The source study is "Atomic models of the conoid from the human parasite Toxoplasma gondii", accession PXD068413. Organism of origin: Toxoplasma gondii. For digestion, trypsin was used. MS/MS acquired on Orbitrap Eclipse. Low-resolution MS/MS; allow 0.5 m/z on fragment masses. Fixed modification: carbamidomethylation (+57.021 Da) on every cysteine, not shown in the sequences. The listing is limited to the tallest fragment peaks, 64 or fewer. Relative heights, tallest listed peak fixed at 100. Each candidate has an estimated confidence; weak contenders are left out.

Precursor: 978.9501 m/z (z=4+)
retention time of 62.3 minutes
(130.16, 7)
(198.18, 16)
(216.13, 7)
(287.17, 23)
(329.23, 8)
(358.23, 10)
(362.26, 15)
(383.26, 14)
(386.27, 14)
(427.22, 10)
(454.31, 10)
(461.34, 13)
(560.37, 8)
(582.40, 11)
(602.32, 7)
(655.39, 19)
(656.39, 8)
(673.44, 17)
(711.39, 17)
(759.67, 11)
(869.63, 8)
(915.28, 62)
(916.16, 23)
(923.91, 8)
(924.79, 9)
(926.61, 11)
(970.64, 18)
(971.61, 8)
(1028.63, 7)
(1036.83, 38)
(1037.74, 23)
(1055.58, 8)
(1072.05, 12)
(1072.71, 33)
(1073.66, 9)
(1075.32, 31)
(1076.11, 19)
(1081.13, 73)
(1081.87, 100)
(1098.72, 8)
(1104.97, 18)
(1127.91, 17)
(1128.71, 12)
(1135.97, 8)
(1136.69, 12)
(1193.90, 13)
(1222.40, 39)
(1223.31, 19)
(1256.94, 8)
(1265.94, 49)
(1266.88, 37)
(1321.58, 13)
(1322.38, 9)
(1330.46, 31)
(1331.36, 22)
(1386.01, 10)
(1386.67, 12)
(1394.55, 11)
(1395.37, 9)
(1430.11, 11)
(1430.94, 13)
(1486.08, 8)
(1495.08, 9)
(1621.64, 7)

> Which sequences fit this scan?
GSAAVESAPGVEAQESGDQANEPVDRDGEGEWQVVTNK
Assignment confidence: 99%

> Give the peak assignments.
362.26 → y(3)
461.34 → y(4)
560.37 → y(5)
759.67 → y(13)^2
915.28 → y(16)^2
1036.83 → y(18)^2
1072.05 → y(19)^2
1135.97 → y(20)^2
1193.90 → y(21)^2
1222.40 → y(22)^2
1265.94 → y(23)^2
1330.46 → y(24)^2
1394.55 → y(25)^2
1430.11 → y(26)^2
1081.13 → y(30)^3
216.13 → b(3)
287.17 → b(4)
386.27 → b(5)
602.32 → b(7)
673.44 → b(8)
926.61 → b(11)
1055.58 → b(12)
130.16 → y(1)-17
923.91 → y(25)-18^3
198.18 → b(3)-18
655.39 → b(8)-18
358.23 → a(5)
656.39 → b(8)-18 isotope

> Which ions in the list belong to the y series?
y3, y4, y5, y13, y16, y18, y19, y20, y21, y22, y23, y24, y25, y26 and y30.